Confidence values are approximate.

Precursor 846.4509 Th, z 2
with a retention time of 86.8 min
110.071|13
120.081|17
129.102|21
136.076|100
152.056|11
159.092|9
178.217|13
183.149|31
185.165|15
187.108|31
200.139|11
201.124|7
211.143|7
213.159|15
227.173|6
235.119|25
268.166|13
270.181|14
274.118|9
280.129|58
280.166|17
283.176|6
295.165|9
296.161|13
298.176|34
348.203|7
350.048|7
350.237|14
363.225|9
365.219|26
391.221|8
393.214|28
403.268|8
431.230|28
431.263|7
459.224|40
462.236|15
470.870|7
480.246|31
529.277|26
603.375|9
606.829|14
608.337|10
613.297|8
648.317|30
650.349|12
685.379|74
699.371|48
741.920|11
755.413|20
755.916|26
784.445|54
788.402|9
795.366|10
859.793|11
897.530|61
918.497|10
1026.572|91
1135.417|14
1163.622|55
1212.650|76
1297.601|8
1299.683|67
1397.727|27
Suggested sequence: [Gln->pyro-Glu]-QAPLSWELVRPHIY (0.99)
Mods: cyclisation to pyroglutamate on the N-terminus; Explained intensity: 76%; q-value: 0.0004; Source protein: Thiol S-methyltransferase TMT1A (TMT1A, Q9H8H3); Precursor neutral mass: 1690.887 Da; Order not shown by the fragments: Q1-A2, P11-H12
Peak assignments:
mz,ion
110.071,imm(H)
136.076,imm(Y)
159.092,imm(W)
183.149,int(PL-CO)
185.165,int(LV-CO)
201.124,int(LS)
211.143,int(PL)
213.159,int(LV)
235.119,int(PH)
274.118,int(SW)
280.129,b3
280.166,int(PLS-H2O)
295.165,y2
298.176,int(PLS)
348.203,int(PHI)
365.219,a4
391.221,int(RPH)
393.214,b4
462.236,b5-H2O
480.246,b5
529.277,y4
606.829,y9++
613.297,int(PLSWE)
648.317,b6-H2O
650.349,y10++
685.379,y5
699.371,b12++
755.413,y12++
755.916,b13++
784.445,y6
795.366,b7
897.530,y7
1026.572,y8
1163.622,b10
1212.650,y9
1299.683,y10
1397.727,b12

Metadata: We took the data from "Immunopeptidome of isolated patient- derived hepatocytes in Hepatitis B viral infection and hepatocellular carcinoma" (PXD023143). Sample species: Homo sapiens. Recorded for this sample: extract: HLA-I bound peptides (immunoprecipitation). Data were acquired on peptides that had not been treated with a protease. Fragmentation: HCD; instrument: Orbitrap Fusion Lumos.